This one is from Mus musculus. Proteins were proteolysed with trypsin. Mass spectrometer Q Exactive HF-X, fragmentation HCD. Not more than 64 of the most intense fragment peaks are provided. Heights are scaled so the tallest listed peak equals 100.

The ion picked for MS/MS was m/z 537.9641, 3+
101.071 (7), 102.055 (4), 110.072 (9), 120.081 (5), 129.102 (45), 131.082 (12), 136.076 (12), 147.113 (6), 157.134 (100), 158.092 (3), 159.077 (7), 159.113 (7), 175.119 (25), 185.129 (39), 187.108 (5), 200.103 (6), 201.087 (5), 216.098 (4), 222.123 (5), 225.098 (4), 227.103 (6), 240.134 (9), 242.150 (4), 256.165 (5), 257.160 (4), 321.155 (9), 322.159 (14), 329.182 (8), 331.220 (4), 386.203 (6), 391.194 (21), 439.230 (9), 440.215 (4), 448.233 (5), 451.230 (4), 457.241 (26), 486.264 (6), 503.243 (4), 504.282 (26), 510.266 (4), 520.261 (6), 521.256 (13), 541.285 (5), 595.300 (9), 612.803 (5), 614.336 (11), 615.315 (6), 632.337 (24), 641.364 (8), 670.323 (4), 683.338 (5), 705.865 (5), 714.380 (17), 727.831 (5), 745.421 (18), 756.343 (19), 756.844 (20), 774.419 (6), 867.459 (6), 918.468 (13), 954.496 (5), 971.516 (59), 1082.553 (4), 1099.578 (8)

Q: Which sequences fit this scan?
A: ALAEKQPELQISER, 0.99

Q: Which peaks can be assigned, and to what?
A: 175.119 [y1] | 391.194 [y3] | 504.282 [y4] | 632.337 [y5] | 745.421 [y6] | 971.516 [y8] | 486.264 [y8++] | 1099.578 [y9] | 614.336 [y10++] | 714.380 [y12++] | 185.129 [b2] | 256.165 [b3] | 641.364 [b6] | 867.459 [b8] | 158.092 [y1-NH3] | 615.315 [y5-NH3] | 954.496 [y8-NH3] | 1082.553 [y9-NH3] | 541.285 [y9-H2O++] | 705.865 [y12-NH3++] | 157.134 [a2] | 201.087 [internal-AE] | 227.103 [internal-PE] | 242.150 [internal-LQ] | 257.160 [internal-KQ] | 329.182 [internal-AEK] | 386.203 [internal-EKQ] | 457.241 [internal-AEKQ] | 101.071 [immonium Q] | 102.055 [immonium E]